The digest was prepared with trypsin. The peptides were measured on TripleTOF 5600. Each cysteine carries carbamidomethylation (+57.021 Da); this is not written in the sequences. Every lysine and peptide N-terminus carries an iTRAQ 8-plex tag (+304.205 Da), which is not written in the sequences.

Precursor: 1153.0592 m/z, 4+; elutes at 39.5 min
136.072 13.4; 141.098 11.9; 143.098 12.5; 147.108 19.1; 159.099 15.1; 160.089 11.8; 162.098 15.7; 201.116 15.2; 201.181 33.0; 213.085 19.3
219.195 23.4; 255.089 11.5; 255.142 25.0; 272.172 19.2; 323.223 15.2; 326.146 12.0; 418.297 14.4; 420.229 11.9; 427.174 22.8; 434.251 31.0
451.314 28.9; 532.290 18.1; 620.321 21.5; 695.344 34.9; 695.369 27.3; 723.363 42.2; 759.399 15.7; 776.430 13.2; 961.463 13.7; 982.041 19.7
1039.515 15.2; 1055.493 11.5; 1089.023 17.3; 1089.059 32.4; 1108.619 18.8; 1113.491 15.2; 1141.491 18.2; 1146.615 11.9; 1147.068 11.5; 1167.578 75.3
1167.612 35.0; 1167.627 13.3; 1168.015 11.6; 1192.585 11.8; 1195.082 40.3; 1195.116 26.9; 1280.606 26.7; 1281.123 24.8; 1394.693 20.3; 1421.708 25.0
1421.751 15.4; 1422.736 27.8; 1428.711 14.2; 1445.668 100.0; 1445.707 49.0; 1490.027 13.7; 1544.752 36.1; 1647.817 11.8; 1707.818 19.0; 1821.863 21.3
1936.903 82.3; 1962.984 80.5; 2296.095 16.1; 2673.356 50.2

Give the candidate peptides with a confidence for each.
EADRIYDYDVYNDLGNPDVDNSLARPVLGGSSEYPYPR, 0.99

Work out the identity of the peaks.
int. PD 213.085
y2-NH3 255.142
y2 272.172
b1 434.251
y4 532.290
b3 620.321
y5 695.344
b4-NH3 759.399
b4 776.430
y19²⁺ 1039.515
y9 1055.493
y20²⁺ 1089.059
b7 1167.578
y22²⁺ 1195.082
y24²⁺ 1280.606
y26²⁺ 1394.693
y13 1421.708
b9 1445.668
b10 1544.752
b11 1707.818
b12 1821.863
b13 1936.903
y18 1962.984
y25 2673.356

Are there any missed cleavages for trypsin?
Count: 1. Location: after R4.

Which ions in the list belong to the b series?
b1, b3, b4, b7, b9, b10, b11, b12 and b13.

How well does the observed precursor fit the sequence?
Calculated m/z 1153.0570 implies an error of +1.9 ppm.